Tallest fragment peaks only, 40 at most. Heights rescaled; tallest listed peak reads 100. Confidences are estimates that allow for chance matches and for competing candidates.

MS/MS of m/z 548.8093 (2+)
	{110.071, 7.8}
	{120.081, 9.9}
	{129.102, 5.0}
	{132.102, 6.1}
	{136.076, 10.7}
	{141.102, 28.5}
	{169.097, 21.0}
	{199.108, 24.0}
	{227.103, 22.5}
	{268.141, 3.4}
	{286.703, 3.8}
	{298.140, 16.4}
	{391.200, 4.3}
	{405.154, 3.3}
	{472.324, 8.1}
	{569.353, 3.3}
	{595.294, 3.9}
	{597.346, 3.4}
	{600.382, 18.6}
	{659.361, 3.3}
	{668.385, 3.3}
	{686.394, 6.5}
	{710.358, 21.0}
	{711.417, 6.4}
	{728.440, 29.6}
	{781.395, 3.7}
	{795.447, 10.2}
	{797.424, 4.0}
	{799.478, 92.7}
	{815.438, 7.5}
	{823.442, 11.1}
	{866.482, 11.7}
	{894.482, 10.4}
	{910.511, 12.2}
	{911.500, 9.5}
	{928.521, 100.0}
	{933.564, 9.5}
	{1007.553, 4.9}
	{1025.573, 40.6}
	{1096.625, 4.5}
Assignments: 132.102 [y1], 472.324 [y4], 600.382 [y5], 728.440 [y6], 799.478 [y7], 928.521 [y8], 1025.573 [y9], 169.097 [b2], 298.140 [b3], 781.395 [b7], 391.200 [b7++], 894.482 [b8], 711.417 [y6-NH3], 910.511 [y8-H2O], 911.500 [y8-NH3], 1007.553 [y9-H2O], 141.102 [a2], 866.482 [a8], 199.108 [int. PE-CO], 227.103 [int. PE], 710.358 [int. PEAQQR]
Plausible peptides: {"APEAQQRLAL": "high"}
Elemental formula: C47H81N15O15 | Error: +0.4 ppm | Matched intensity: 81% | Bonds covered: 9 of 9 | Order not fixed by the main ion series: none

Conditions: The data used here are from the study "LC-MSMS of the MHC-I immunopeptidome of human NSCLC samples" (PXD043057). Sample from Homo sapiens. Experimental condition: material: lung tumor tissue; clinical group: non-small cell lung carcinoma; extract: MHC class I immunoprecipitation (W6/32), eluted peptides. The analysis was done without digesting the sample with a protease. For these measurements the instrument was orbitrap.